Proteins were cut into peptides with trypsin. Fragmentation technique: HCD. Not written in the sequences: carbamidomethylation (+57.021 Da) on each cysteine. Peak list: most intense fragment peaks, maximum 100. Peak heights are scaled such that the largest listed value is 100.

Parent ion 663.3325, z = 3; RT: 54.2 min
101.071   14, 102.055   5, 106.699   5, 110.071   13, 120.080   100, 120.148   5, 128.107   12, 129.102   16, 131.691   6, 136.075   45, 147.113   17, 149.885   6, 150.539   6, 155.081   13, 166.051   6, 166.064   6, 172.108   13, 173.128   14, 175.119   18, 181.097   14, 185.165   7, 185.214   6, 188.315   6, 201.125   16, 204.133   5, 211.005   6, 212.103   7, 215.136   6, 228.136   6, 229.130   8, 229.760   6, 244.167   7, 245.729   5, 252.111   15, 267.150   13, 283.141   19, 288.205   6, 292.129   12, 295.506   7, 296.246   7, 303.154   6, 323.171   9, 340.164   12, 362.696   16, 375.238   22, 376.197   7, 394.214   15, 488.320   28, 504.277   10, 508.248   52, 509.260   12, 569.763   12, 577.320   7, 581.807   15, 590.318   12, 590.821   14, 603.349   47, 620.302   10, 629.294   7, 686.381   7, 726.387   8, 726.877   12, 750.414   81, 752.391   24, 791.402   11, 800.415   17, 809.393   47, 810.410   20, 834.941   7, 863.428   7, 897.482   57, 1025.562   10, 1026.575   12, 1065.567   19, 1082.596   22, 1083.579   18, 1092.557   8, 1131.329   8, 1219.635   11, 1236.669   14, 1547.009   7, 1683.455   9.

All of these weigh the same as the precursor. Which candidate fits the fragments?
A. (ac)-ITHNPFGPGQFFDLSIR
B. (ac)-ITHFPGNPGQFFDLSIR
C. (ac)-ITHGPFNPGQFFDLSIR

Answer: A
Matched b and y fragment ions: 12 for A, 10 for B and 10 for C.

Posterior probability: 0.90
Matched peaks: Imm-Q at 101.071, Imm-H at 110.071, Imm-F at 120.080, a1 at 128.107, int(GP) at 155.081, int(LS-28) at 173.128, y1 at 175.119, int(LS) at 201.125, int(NP) at 212.103, int(HN) at 252.111, int(PGQ) at 283.141, y2 at 288.205, b5^2+ at 303.154, int(GPGQ) at 340.164, y3 at 375.238, b3-18 at 376.197, b3 at 394.214, y4 at 488.320, y8-18^2+ at 504.277, b4 at 508.248, y10-17^2+ at 581.807, y10^2+ at 590.318, y10^2+ isotope at 590.821, y5 at 603.349, y6 at 750.414, b7 at 809.393, y7 at 897.482